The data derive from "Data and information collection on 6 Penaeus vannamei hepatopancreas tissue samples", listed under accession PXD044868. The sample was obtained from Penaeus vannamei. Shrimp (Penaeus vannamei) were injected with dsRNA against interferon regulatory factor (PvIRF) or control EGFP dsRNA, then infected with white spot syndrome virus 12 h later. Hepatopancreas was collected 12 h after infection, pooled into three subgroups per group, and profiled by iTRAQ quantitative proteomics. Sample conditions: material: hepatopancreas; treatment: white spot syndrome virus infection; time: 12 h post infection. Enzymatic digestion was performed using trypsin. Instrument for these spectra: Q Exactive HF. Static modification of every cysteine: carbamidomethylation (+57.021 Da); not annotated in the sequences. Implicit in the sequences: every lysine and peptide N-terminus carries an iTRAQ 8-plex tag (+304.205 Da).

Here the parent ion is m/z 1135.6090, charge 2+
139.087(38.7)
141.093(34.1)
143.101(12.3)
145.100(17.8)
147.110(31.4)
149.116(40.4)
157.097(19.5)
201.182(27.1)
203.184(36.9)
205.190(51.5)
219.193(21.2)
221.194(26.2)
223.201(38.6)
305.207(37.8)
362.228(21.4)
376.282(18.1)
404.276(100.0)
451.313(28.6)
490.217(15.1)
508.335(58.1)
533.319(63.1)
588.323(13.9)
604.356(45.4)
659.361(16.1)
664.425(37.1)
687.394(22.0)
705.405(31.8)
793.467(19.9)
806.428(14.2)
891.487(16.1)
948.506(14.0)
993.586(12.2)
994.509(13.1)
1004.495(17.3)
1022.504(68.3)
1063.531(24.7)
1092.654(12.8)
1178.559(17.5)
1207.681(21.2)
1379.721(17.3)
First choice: VEATWGN[Deamidated]DVTVEGVGK (confidence 0.99)
Molecular formula: C86[13C]14H160N24[15N]2O33
Calculated monoisotopic mass: 2269.2052 Da
Error: -0.8 ppm
Protein match: Uncharacterized protein (C7M84_002114, A0A3R7PWD6)
Measured neutral mass: 2269.203 Da
Residues whose order the peaks leave open: T10-V11, G13-V14
Annotation:
| m/z | ion |
|---|---|
| 157.097 | GV internal |
| 376.282 | a1 |
| 404.276 | b1 |
| 451.313 | y1 |
| 508.335 | y2 |
| 533.319 | b2 |
| 604.356 | b3 |
| 664.425 | y4 |
| 687.394 | b4-H2O |
| 705.405 | b4 |
| 793.467 | y5 |
| 891.487 | b5 |
| 948.506 | b6 |
| 993.586 | y7 |
| 1063.531 | b7 |
| 1092.654 | y8 |
| 1178.559 | b8 |
| 1207.681 | y9 |
| 1379.721 | y11 |